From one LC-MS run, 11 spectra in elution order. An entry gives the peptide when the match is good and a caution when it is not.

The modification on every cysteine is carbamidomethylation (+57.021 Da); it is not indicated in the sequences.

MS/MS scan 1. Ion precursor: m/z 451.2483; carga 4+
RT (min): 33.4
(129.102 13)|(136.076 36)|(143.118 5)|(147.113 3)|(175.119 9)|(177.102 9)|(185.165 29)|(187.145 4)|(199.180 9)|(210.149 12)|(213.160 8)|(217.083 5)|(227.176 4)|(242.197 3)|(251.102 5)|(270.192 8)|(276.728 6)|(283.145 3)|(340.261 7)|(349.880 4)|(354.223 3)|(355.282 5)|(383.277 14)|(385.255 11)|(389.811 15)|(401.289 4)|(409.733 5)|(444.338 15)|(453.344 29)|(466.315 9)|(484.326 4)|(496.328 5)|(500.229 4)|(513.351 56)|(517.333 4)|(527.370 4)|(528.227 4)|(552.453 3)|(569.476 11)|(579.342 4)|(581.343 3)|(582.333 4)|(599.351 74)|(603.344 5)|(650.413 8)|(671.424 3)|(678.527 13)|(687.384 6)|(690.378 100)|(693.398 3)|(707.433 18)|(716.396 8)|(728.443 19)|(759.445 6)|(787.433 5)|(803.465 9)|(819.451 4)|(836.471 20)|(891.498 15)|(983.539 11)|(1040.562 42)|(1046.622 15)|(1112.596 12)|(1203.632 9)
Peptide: RILTDYGFEGHPLRK
Confidence: secure, 99%
Formula: C82H128N24O22 | Monoisotopic mass: 1800.9635 Da | Precursor neutral mass: 1800.964 Da | Residues whose order the peaks leave open: R1-I2, P12-R14
Peak annotations:
147.113	y1
513.351	y4
650.413	y5
707.433	y6
354.223	y6(2+)
836.471	y7
983.539	y8
1040.562	y9
1203.632	y10
270.192	b2
383.277	b3
484.326	b4
599.351	b5
129.102	y1-H2O
496.328	y4-NH3
409.733	y7-H2O(2+)
466.315	b4-H2O
581.343	b5-H2O
582.333	b5-NH3
242.197	a2
355.282	a3
199.180	internal-IL-CO
217.083	internal-TD
227.176	internal-IL
136.076	imm(Y)

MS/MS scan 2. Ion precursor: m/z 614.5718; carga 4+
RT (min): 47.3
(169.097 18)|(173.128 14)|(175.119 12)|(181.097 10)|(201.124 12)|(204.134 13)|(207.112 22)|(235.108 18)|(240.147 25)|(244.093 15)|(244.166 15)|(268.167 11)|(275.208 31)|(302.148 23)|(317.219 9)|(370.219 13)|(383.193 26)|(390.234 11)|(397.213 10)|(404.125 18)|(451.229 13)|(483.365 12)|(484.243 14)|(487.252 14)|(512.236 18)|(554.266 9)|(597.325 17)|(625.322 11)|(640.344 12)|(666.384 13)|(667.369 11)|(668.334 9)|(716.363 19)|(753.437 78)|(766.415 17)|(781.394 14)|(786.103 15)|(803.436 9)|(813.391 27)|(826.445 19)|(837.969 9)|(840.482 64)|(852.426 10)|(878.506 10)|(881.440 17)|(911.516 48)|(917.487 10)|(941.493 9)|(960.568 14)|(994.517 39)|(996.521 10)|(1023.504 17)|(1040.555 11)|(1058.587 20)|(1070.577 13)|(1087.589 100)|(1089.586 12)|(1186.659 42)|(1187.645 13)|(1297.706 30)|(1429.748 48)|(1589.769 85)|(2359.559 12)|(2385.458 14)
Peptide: IKPAVDELCDQVGLNHYIDKK
Confidence: secure, 99%
Formula: C108H175N29O34S | Monoisotopic mass: 2454.2577 Da | Precursor neutral mass: 2454.258 Da | Residues whose order the peaks leave open: K2-A4, V5-L8, D10-Q11, G13-L14, Y17-I18
Peak annotations:
275.208	y2
390.234	y3
666.384	y5
803.436	y6
917.487	y7
1087.589	y9
1186.659	y10
1429.748	y12
1589.769	y13
1023.504	y17(2+)
781.394	y20(3+)
1070.577	y9-NH3
1297.706	y11-NH3
268.167	internal-PAV
383.193	internal-PAVD
404.125	internal-CDQ
512.236	internal-PAVDE
625.322	internal-PAVDEL

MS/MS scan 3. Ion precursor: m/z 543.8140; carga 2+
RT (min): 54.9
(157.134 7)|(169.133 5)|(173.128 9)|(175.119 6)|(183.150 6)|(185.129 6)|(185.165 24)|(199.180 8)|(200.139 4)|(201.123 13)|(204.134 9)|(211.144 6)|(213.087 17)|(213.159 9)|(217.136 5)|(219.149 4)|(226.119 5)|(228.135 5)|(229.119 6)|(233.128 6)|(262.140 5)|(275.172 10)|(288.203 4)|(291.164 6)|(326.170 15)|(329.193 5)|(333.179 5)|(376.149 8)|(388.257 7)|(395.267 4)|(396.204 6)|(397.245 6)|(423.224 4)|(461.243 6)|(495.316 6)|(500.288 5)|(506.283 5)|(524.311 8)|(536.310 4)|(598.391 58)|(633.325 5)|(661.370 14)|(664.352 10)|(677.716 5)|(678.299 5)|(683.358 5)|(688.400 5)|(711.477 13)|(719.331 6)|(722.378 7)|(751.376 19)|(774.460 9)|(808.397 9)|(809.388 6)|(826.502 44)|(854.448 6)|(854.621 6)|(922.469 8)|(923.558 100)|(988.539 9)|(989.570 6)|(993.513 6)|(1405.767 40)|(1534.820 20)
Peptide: YPDLPIIAGK
Confidence: secure, 99%
Formula: C52H83N11O14 | Monoisotopic mass: 1085.6121 Da | Precursor neutral mass: 1085.613 Da | Residues whose order the peaks leave open: P5-I6, G9-K10
Peak annotations:
204.134	y2
275.172	y3
388.257	y4
598.391	y6
711.477	y7
826.502	y8
923.558	y9
376.149	b3
233.128	a2
326.170	internal-PDL
395.267	internal-PIIA
423.224	internal-PDLP
536.310	internal-PDLPI

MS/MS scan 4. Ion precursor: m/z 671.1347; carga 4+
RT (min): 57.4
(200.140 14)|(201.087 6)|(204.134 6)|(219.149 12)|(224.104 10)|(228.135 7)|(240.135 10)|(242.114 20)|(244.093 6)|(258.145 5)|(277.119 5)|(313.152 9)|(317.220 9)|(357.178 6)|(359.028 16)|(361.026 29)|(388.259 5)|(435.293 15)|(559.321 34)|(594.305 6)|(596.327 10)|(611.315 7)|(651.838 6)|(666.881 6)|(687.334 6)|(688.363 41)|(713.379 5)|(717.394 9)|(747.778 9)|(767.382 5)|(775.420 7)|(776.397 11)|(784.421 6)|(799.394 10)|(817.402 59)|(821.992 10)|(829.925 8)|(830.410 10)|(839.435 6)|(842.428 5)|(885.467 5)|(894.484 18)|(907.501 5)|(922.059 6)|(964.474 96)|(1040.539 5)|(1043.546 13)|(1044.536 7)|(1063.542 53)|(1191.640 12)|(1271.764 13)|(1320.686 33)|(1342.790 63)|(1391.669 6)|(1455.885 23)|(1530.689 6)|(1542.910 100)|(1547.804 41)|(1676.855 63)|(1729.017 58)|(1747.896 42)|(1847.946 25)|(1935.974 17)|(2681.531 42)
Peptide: FVGHKGDVLSVSIAKNLRQIVSASR
Confidence: probable, 90%
Formula: C118H201N37O34 | Monoisotopic mass: 2680.5137 Da | Precursor neutral mass: 2680.510 Da | Residues whose order the peaks leave open: F1-H4, K5-L9, S10-V11, K15-R25
Peak annotations:
1271.764	y11
1342.790	y12
1455.885	y13
1542.910	y14
1729.017	y16
747.778	y21(3+)
219.149	a2
666.881	prec-NH3(4+)
2681.531	prec
240.135	internal-VSA-H2O
258.145	internal-VSA

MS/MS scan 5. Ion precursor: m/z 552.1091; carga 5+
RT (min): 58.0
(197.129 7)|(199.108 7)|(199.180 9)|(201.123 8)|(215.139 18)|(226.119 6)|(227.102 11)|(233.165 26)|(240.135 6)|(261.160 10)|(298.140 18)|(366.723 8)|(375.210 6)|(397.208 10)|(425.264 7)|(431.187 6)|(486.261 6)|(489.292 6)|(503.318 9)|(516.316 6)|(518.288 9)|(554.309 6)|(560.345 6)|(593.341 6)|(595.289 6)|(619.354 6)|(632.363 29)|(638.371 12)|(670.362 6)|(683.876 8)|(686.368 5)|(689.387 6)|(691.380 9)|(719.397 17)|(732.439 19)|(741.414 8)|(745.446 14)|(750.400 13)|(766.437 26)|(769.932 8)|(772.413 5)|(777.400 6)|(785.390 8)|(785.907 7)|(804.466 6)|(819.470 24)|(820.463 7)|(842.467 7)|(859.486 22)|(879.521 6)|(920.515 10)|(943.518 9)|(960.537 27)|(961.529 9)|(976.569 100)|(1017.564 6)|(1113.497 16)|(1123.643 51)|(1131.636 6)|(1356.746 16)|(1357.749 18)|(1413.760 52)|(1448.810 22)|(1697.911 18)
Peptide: FLANTIKQNKELPEAVTNLEDKLK
Confidence: probable, 90%
Formula: C123H206N32O39 | Monoisotopic mass: 2755.5120 Da | Precursor neutral mass: 2755.509 Da | Residues whose order the peaks leave open: F1-L2, A3-L12, P13-A15, D21-K24
Peak annotations:
503.318	y4
632.363	y5
745.446	y6
859.486	y7
960.537	y8
1356.746	y12
261.160	b2
1697.911	b15
842.467	y7-NH3
943.518	y8-NH3
670.362	y12-NH3(2+)
233.165	a2
298.140	internal-PEA
397.208	internal-PEAV
1357.749	y12 13C
Likely also present: STQTIFPLQNVHIR/3 at m/z 551.97, with y3 425.264, y5 638.371, y6 766.437, y7 879.521, y8 976.569, y9 1123.643

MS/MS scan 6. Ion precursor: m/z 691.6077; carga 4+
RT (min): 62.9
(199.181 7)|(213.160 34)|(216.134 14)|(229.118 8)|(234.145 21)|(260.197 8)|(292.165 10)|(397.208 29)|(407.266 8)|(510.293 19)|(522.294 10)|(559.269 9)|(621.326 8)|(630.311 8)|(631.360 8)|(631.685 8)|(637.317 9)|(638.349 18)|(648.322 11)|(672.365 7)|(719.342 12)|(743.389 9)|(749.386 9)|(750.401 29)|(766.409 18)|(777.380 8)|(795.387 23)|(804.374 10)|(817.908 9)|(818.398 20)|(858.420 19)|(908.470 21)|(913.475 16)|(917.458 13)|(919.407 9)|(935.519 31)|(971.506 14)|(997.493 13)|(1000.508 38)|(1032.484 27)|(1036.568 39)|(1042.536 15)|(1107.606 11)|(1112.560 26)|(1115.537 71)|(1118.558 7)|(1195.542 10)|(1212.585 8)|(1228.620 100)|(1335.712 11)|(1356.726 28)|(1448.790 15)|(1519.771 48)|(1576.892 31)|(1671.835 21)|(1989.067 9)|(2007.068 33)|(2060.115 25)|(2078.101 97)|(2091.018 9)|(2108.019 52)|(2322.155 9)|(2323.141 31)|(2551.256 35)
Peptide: VLLDSKDSTAVDYKLDSFQQLYSK
Confidence: secure, 99%
Formula: C124H195N29O42 | Monoisotopic mass: 2762.4014 Da | Precursor neutral mass: 2762.402 Da | Residues whose order the peaks leave open: V1-L2, L3-D4, D7-V11, S23-K24
Peak annotations:
234.145	y2
397.208	y3
510.293	y4
638.349	y5
766.409	y6
913.475	y7
1000.508	y8
1115.537	y9
1228.620	y10
1356.726	y11
1519.771	y12
817.908	y13(2+)
2108.019	y18
1118.558	y19(2+)
2323.141	y20
2551.256	y22
213.160	b2
216.134	y2-H2O
621.326	y5-NH3
749.386	y6-NH3
917.458	b17-NH3(2+)
229.118	internal-LD
292.165	internal-YK

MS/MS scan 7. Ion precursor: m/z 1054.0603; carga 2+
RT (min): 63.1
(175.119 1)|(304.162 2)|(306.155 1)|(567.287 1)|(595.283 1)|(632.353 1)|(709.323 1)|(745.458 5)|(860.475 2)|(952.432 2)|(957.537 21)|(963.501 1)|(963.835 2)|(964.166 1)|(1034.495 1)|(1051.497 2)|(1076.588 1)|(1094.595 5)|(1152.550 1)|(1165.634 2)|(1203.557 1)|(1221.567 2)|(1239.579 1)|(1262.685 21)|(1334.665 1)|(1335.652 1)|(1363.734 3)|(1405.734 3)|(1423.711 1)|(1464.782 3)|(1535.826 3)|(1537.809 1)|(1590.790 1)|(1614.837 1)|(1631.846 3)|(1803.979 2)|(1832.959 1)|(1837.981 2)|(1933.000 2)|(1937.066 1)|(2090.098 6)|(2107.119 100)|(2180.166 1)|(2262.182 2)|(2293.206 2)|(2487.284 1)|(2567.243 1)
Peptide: FKLSPEGIAIYAERVEER
Confidence: probable, 90%
Formula: C95H151N25O29 | Monoisotopic mass: 2106.1110 Da | Precursor neutral mass: 2106.106 Da | Residues whose order the peaks leave open: F1-S4, P5-E6, G7-I10, Y11-E16
Peak annotations:
175.119	y1
304.162	y2
1051.497	y8
1405.734	y12
1631.846	y14
1803.979	b16
1933.000	b17
1034.495	y8-NH3
1614.837	y14-NH3
2107.119	prec

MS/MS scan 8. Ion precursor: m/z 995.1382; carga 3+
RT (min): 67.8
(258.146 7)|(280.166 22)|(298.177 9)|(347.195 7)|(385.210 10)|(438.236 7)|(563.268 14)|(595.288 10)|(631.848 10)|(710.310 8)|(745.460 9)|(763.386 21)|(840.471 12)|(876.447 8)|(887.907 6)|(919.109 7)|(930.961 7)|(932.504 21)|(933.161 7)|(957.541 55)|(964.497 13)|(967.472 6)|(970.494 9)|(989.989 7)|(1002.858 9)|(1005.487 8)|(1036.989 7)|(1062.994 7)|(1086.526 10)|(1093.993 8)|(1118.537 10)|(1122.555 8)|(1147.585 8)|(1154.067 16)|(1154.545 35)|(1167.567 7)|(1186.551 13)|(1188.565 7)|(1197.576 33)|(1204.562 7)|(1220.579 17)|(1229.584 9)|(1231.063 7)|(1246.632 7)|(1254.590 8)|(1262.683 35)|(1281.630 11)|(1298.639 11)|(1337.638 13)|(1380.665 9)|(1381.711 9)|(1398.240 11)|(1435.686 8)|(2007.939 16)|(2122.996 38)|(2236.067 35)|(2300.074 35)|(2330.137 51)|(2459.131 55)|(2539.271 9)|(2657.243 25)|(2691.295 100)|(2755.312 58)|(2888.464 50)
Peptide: DLPSLSAIDM(ox)NSM(ox)IKDRWDSISEAEK
Confidence: probable, 90%
Formula: C125H203N33O47S2 | Monoisotopic mass: 2982.3951 Da | Precursor neutral mass: 2982.393 Da | Residues whose order the peaks leave open: D1-L2, P3-L5, S6-A7, D9-D16, R17-D19, A24-K26
Peak annotations:
347.195	y3
563.268	y5
763.386	y7
1220.579	y10
1093.993	y18(2+)
2300.074	y19
1229.584	y21(2+)
2755.312	y24
919.109	y24(3+)
1154.545	b20(2+)
1254.590	b22(2+)
258.146	y2-H2O
2236.067	y19-CH4SO
1197.576	y21-CH4SO(2+)
2691.295	y24-CH4SO
298.177	a3
385.210	internal-PSLS

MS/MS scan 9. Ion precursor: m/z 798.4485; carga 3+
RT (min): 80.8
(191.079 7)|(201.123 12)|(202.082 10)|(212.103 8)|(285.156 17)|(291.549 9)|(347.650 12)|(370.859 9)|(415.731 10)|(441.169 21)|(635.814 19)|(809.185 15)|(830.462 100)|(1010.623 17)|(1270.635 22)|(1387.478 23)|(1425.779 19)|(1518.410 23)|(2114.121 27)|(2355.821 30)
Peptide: LKLIDLISNLPNNDPSLSDLAK
Confidence: uncertain, 60%
Precursor neutral mass: 2392.324 Da
Peak annotations:
830.462	y8
415.731	y8(2+)
1270.635	y12
635.814	y12(2+)
1010.623	b9
201.123	y2-NH3
202.082	internal-SN
212.103	internal-PN

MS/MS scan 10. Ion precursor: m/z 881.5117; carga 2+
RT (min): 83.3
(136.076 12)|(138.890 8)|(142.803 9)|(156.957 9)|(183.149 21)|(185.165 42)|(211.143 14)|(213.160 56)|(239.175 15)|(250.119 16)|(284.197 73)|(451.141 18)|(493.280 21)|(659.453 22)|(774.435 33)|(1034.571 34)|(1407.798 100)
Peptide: LVAAPLYFITVQALDK
Confidence: probable, 90%
Formula: C85H136N18O22 | Monoisotopic mass: 1761.0077 Da | Precursor neutral mass: 1761.009 Da | Residues whose order the peaks leave open: L1-V2, P5-I9, T10-K16
Peak annotations:
774.435	y7
1407.798	y12
213.160	b2
284.197	b3
185.165	a2
183.149	internal-PL-CO
211.143	internal-PL
136.076	imm(Y)

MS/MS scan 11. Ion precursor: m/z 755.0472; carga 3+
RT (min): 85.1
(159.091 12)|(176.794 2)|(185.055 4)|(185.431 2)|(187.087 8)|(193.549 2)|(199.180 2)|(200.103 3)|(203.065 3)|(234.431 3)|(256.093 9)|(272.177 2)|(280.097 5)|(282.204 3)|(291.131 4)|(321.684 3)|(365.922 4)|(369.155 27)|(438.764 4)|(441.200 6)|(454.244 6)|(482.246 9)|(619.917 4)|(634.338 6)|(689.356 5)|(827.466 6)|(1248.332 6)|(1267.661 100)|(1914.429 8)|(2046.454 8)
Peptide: (pyro)-QAWLIDSAQPDEVLEYFKK
Confidence: uncertain, 60%
Precursor neutral mass: 2262.120 Da
Peak annotations:
827.466	y6
1267.661	y10
634.338	y10(2+)
369.155	b3
482.246	b4
689.356	y11-H2O(2+)
454.244	a4
185.055	internal-DS-H2O
200.103	internal-AQ
203.065	internal-DS
441.200	internal-PDEV
159.091	imm(W)

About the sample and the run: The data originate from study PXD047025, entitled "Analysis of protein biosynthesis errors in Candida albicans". Sample species: Candida albicans. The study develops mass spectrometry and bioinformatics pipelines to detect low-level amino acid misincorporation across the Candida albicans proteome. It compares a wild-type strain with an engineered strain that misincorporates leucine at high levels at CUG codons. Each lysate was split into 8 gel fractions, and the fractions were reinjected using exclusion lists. Proteins were cut into peptides with trypsin. Spectra from Q Exactive.